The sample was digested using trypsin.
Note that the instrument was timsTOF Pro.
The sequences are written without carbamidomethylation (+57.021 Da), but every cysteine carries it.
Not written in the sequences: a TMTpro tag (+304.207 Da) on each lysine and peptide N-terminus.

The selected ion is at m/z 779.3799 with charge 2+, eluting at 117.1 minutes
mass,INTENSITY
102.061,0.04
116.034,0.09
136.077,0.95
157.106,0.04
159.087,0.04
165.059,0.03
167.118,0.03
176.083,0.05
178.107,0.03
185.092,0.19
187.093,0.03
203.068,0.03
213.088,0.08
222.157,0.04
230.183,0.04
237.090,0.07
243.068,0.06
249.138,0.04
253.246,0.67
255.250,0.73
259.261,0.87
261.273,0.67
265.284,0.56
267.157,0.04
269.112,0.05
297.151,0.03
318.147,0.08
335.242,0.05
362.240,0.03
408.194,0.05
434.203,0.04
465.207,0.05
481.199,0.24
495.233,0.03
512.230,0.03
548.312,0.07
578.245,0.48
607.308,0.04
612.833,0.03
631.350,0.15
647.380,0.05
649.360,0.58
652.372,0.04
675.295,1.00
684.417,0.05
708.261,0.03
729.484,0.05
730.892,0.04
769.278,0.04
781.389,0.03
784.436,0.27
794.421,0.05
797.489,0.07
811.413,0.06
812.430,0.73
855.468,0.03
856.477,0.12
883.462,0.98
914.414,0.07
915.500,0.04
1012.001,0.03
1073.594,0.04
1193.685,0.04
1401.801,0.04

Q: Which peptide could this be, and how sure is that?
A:
- GWTYAPPPDSY, high, 99%

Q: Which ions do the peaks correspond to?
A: 136.077 is imm(Y) | 185.092 is internal PD-CO | 203.068 is internal DS | 213.088 is internal PD | 269.112 is y2 | 362.240 is b1 | 481.199 is y4 | 548.312 is b2 | 578.245 is y5 | 631.350 is b3-H2O | 649.360 is b3 | 675.295 is y6 | 794.421 is b4-H2O | 812.430 is b4 | 855.468 is a5 | 883.462 is b5

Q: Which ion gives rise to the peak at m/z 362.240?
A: At m/z 362.240: b1, corresponding to the first residue (G), charge 1+.